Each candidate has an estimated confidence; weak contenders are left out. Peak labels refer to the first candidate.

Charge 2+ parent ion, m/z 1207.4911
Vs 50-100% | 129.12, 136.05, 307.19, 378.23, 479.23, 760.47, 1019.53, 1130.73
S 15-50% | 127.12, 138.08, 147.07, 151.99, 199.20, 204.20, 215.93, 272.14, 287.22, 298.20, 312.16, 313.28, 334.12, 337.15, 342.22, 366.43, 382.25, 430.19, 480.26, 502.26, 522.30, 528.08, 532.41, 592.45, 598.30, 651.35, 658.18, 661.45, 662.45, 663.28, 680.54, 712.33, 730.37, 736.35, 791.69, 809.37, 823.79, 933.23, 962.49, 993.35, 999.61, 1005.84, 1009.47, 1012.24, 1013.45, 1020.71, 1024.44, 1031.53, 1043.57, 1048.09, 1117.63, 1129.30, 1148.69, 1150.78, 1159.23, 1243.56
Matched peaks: 129.12 [y1-H2O] | 136.05 [immonium Y] | 147.07 [y1] | 307.19 [y2] | 378.23 [y3] | 479.23 [y4] | 480.26 [y4 iso1] | 592.45 [y5] | 651.35 [b7] | 661.45 [y6-H3PO4] | 760.47 [y7-H3PO4] | 809.37 [b9] | 962.49 [y9-H3PO4] | 1019.53 [y10-H3PO4] | 1020.71 [y10-H3PO4 iso1] | 1117.63 [y10] | 1150.78 [y22 2+]
Peptide call: GGSYSQAASSDSAQGSDVS[Phospho]LTAC[Carbamidomethyl]K
Certainty: good
Lower-ranked matches: GGSYSQAASSDSAQGS[Phospho]DVSLTAC[Carbamidomethyl]K, speculative
Theoretical neutral mass: 2412.9741 Da
Error: -2.7 ppm
Explained intensity: 36%
Cleavages seen: 9 of 23
Residues the ladder does not order: S3-A7, A8-S9, S10-Q14, G15-S19

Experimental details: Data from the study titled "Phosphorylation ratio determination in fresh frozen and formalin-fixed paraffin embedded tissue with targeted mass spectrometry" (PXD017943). Sample organism: Homo sapiens. Experimental condition: material: formalin-fixed paraffin-embedded brain tissue; clinical group: glioblastoma multiforme. Instrument of acquisition: Orbitrap Fusion Lumos. Fragments were measured at unit resolution, so match them within 0.5 m/z.